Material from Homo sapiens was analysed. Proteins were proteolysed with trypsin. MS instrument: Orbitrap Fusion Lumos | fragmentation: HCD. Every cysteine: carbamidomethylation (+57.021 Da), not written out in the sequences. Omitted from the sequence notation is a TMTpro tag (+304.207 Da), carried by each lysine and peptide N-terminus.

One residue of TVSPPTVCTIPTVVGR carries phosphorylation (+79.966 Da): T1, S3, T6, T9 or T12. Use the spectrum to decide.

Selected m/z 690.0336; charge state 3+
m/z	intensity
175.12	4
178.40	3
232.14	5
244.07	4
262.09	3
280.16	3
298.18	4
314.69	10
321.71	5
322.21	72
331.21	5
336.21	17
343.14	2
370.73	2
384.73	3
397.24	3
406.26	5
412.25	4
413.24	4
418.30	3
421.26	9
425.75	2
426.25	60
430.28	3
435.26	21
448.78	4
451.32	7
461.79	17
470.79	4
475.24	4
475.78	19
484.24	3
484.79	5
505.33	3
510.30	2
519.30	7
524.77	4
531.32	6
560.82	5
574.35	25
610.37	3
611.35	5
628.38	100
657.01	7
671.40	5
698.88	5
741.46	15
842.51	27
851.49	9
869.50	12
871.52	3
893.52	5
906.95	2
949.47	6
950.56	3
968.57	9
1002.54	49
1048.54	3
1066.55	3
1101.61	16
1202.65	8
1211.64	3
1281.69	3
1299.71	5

Site assignment: S3 (TVS(ph)PPTVCTIPTVVGR). b1 at 406.26 and b2 at 505.33: consistent with S3, not with T1. A fit to y13 2+ at 698.88, y11 at 1202.65 and y12 at 1299.71 is obtained with S3 and not with T6. Fits S3, not T9: y8 at 842.51, y9 at 1002.54 and y10 at 1101.61.

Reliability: 0.99
Fragment assignments: 628.38 is y6 | 1002.54 is y9 | 842.51 is y8 | 574.35 is b3-H3PO4 | 1101.61 is y10 | 741.46 is y7 | 869.50 is b6-H3PO4 | 314.69 is y6 2+ | 968.57 is b7-H3PO4 | 1202.65 is y11 | 531.32 is y5 | 949.47 is b6-H2O | 698.88 is y13 2+ | 331.21 is y3 | 1299.71 is y12 | 406.26 is b1 | 232.14 is y2 | 671.40 is b4-H3PO4 | 611.35 is y6-NH3 | 298.18 is internal PTV | 175.12 is y1 | 244.07 is internal CT-H2O | 430.28 is y4 | 280.16 is internal PTV-H2O | 262.09 is internal CT | 1066.55 is b7 | 505.33 is b2 | 1281.69 is y12-H2O | 610.37 is y6-H2O | 1048.54 is b7-H2O | 397.24 is internal PTVV